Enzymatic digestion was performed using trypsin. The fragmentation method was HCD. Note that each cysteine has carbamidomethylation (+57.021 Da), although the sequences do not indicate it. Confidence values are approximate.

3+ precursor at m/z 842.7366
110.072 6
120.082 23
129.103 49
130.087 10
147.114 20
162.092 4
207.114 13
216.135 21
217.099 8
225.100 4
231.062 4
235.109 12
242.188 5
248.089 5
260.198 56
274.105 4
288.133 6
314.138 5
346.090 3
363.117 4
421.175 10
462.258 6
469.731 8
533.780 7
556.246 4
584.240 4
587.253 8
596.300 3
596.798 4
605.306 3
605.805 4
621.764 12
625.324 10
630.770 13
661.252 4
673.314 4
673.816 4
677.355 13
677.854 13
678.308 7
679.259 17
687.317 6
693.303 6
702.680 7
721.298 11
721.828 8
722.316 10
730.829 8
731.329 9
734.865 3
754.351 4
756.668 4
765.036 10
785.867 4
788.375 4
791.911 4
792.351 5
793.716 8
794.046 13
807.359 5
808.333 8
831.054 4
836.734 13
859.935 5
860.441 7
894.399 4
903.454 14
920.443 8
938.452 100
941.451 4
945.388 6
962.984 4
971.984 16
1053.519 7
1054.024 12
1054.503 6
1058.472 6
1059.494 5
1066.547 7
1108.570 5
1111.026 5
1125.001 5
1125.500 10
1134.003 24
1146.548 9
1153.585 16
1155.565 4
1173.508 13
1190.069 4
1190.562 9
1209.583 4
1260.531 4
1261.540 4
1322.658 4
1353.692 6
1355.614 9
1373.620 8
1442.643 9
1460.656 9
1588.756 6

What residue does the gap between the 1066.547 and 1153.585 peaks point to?
Subtraction gives 87.038, which matches the residue mass of serine (S) (87.032).

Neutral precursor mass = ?
Multiplying (m/z − 1.00728) by 3 gives a neutral mass of 2525.188 Da.

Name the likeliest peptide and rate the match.
FSADYHSHLDSLSKPSEYSDLK
Estimated probability: 99%
Also possible: n/a

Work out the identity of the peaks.
110.07: immonium H | 120.08: immonium F | 129.10: y1-H2O | 130.09: y1-NH3 | 147.11: y1 | 207.11: a2 | 216.14: internal SK | 217.10: b2-H2O | 225.10: internal HS | 235.11: b2 | 242.19: y2-H2O | 260.20: y2 | 274.11: internal SAD | 288.13: b3-H2O | 314.14: internal PSE | 421.18: b4 | 462.26: y4 | 469.73: y8(2+) | 533.78: y9(2+) | 556.25: a5 | 584.24: b5 | 587.25: b10(2+) | 621.76: b11-H2O(2+) | 625.32: y5 | 630.77: b11(2+) | 677.36: y12(2+) | 677.85: y12(2+) iso1 | 678.31: b12-H2O(2+) | 679.26: internal PSEYSD | 687.32: b12(2+) | 693.30: a6 | 721.30: b6 | 721.83: b13-H2O(2+) | 730.83: b13(2+) | 731.33: b13(2+) iso1 | 734.87: y13(2+) | 785.87: b14-H2O(2+) | 793.72: y21(3+) | 794.05: y21(3+) iso1 | 808.33: b7 | 836.73: p-H2O(3+) | 859.94: y15(2+) | 860.44: y15(2+) iso1 | 903.45: y16(2+) | 920.44: y8-H2O | 938.45: y8 | 945.39: b8 | 962.98: y17-H2O(2+) | 971.98: y17(2+) | 1053.52: y18(2+) | 1054.02: y18(2+) iso1 | 1058.47: b9 | 1066.55: y9 | 1111.03: y19(2+) | 1125.00: b20-H2O(2+) | 1125.50: b20-NH3(2+) | 1134.00: b20(2+) | 1146.55: y20(2+) | 1153.59: y10 | 1173.51: b10 | 1190.07: y21(2+) | 1190.56: b21(2+) | 1260.53: b11 | 1261.54: b11 iso1 | 1353.69: y12 | 1355.61: b12-H2O | 1373.62: b12 | 1442.64: b13-H2O | 1460.66: b13 | 1588.76: b14